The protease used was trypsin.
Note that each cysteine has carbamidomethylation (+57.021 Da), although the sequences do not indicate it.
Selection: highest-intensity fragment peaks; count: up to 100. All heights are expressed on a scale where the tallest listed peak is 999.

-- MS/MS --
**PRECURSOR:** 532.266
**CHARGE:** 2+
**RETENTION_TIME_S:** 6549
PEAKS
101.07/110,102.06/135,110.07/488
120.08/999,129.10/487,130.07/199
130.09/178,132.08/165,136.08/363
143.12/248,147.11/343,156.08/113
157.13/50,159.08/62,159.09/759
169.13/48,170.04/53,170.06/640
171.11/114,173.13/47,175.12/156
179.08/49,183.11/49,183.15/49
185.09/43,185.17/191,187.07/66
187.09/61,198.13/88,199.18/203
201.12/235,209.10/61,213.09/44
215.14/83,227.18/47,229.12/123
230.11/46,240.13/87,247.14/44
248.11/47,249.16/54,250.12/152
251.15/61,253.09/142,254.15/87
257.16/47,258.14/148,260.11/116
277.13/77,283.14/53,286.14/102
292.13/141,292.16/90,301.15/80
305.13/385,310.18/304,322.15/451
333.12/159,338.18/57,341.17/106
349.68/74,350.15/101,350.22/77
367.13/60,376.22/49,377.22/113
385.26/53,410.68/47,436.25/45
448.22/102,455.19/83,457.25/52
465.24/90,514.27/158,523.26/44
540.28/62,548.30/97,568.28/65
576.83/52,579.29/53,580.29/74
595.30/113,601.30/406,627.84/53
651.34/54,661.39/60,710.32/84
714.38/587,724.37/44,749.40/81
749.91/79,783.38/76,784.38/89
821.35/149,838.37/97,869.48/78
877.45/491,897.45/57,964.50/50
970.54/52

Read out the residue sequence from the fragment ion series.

Charge 2+ and m/z 532.266 put the neutral mass of the precursor at 1062.517 Da.

y ladder, starting at 19.018 for water plus a proton, read from the C-terminus:
y1 147.11: +128.09 = K
y2 310.18: +163.07 = Y
y3 457.25: +147.07 = F
y4 514.27: +57.02 = G
y5 601.30: +87.03 = S
y6 714.38: +113.08 = L/I
y7 877.45: +163.07 = Y
Difference between MH+ and the last y ion: 186.07 = W

WYLSGFYK is the matched peptide, and its calculated mass is 1062.517 Da. The steps do not tell L from I, so the letters chosen there are not shown by the ladders.

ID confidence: very high
Assigned peaks:
- 120.08: immonium F
- 129.10: y1-H2O
- 130.09: y1-NH3
- 136.08: immonium Y
- 147.11: y1
- 159.09: immonium W
- 240.13: LSG-H2O internal
- 258.14: LSG internal
- 292.13: SGF internal
- 292.16: y2-H2O
- 301.15: y5^2+
- 310.18: y2
- 322.15: a2
- 350.15: b2
- 455.19: SGFY internal
- 457.25: y3
- 514.27: y4
- 523.26: parent-H2O^2+
- 601.30: y5
- 714.38: y6
- 877.45: y7